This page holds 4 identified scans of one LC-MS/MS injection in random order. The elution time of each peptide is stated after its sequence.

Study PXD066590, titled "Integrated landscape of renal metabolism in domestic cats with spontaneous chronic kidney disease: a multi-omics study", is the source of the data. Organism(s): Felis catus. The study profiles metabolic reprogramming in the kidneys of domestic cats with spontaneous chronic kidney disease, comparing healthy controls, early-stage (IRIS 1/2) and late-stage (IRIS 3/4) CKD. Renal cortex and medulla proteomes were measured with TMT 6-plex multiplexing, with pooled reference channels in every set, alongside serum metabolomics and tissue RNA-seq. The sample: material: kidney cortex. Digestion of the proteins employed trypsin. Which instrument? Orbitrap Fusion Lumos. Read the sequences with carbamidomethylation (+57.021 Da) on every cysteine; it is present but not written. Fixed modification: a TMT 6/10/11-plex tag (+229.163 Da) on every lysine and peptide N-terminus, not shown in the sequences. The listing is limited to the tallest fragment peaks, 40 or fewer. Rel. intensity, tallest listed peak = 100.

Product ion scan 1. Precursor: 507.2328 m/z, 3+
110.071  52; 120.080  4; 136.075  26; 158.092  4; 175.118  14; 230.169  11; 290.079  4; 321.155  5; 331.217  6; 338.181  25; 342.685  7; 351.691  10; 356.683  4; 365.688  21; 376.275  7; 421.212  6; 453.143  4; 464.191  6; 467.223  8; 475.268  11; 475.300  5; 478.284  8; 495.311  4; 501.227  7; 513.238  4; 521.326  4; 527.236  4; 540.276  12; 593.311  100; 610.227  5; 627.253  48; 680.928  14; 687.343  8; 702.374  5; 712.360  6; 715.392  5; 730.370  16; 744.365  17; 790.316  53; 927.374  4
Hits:
1. TFDHYCEYR (99%)
Marked peaks:
175.118 → y1
338.181 → y2
467.223 → y3
627.253 → y4
790.316 → y5
927.374 → y6
464.191 → y6++
331.217 → b1
478.284 → b2
593.311 → b3
730.370 → b4
365.688 → b4++
527.236 → b6++
158.092 → y1-NH3
321.155 → y2-NH3
610.227 → y4-NH3
712.360 → b4-H2O
356.683 → b4-H2O++
702.374 → a4
501.227 → parent-H2O+++
290.079 → int(CE)
453.143 → int(YCE)
110.071 → Imm-H
120.080 → Imm-F
136.075 → Imm-Y
230.169 → whole tag
Elution time: 30.7 minutes

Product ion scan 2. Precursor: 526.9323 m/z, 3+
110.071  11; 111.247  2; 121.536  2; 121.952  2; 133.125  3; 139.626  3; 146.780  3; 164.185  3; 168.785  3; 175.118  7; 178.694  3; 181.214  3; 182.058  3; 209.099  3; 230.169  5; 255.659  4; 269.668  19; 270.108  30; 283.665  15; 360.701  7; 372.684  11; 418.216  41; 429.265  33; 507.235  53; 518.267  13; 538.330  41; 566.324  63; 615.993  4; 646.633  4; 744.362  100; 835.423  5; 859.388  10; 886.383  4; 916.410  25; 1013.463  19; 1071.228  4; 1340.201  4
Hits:
1. AAGHPGDPESQQR (99%)
Marked peaks:
175.118 → y1
518.267 → y4
744.362 → y6
372.684 → y6++
859.388 → y7
916.410 → y8
1013.463 → y9
507.235 → y9++
429.265 → b3
566.324 → b4
283.665 → b4++
360.701 → b6++
835.423 → b7
418.216 → b7++
538.330 → a4
270.108 → int(PGD)
110.071 → Imm-H
230.169 → whole tag
Elution time: 16.8 minutes

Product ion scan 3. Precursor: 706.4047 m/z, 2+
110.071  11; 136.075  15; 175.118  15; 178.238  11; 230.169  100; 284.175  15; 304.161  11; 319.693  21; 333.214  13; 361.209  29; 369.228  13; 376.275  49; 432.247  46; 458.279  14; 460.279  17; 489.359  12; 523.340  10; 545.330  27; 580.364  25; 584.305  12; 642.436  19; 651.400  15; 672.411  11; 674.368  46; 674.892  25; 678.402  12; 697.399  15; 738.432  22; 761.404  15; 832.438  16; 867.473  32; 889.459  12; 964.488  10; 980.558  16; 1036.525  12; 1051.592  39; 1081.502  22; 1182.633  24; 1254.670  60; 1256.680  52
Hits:
1. MAIESAGFK (99%)
Marked peaks:
376.275 → y1
523.340 → y2
580.364 → y3
651.400 → y4
738.432 → y5
867.473 → y6
980.558 → y7
1051.592 → y8
361.209 → b1
432.247 → b2
545.330 → b3
674.368 → b4
761.404 → b5
832.438 → b6
889.459 → b7
1036.525 → b8
333.214 → a1
697.399 → parent-H2O++
230.169 → whole tag
Elution time: 91.0 minutes

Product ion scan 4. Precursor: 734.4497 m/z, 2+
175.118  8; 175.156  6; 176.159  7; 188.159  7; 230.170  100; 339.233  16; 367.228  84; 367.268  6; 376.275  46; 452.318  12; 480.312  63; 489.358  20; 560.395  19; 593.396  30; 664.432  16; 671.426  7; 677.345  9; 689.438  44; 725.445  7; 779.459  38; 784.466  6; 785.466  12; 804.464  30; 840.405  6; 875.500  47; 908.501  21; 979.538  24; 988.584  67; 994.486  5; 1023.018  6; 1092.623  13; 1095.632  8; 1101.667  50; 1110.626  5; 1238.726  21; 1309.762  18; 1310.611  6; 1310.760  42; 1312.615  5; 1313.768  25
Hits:
1. HILADEALK (99%)
Marked peaks:
376.275 → y1
489.358 → y2
560.395 → y3
689.438 → y4
804.464 → y5
875.500 → y6
988.584 → y7
1101.667 → y8
367.228 → b1
480.312 → b2
593.396 → b3
664.432 → b4
779.459 → b5
908.501 → b6
979.538 → b7
1092.623 → b8
671.426 → y4-H2O
339.233 → a1
452.318 → a2
725.445 → parent-H2O++
230.170 → whole tag
Elution time: 50.6 minutes